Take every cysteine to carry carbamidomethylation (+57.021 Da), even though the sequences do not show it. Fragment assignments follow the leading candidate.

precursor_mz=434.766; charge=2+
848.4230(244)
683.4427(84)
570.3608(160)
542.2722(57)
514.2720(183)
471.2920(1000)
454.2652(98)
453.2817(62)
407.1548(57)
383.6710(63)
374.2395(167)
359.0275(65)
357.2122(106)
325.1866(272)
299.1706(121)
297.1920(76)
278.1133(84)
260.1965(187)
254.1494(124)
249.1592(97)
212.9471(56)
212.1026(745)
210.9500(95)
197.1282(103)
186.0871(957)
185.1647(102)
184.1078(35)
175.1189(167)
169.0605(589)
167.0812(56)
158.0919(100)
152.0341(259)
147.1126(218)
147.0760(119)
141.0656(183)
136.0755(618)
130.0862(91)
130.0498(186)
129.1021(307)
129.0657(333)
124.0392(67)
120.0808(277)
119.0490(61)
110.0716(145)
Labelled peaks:
y1 +K 147.1126
y2 +L 260.1965
y3 +N 374.2395
y4 +P 471.2920
y5 +V 570.3608
y6 +L 683.4427
b2 +GQ 186.0871
b3 +L 299.1706
y1-H2O 129.1021
y1-NH3 130.0862
y3-NH3 357.2122
y4-H2O 453.2817
y4-NH3 454.2652
b2-NH3 169.0605
a2 158.0919
internal-PN-CO 184.1078
internal-VP 197.1282
internal-PN 212.1026
internal-PNL 325.1866
Leading candidate: GQLVPNLK
Match confidence: almost certain, 99%
Modifications: none
Calculated monoisotopic mass: 867.5178 Da
Bonds covered: 6 of 7
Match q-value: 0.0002
Protein: Carboxypeptidase N subunit 2 (Cpn2, A6JRV3)
Precursor neutral mass: 867.517 Da

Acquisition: Sample species: Rattus norvegicus. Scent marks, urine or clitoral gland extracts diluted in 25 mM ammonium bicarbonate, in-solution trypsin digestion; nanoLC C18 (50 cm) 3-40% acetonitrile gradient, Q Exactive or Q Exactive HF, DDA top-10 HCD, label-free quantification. Peptides were produced with trypsin as the protease.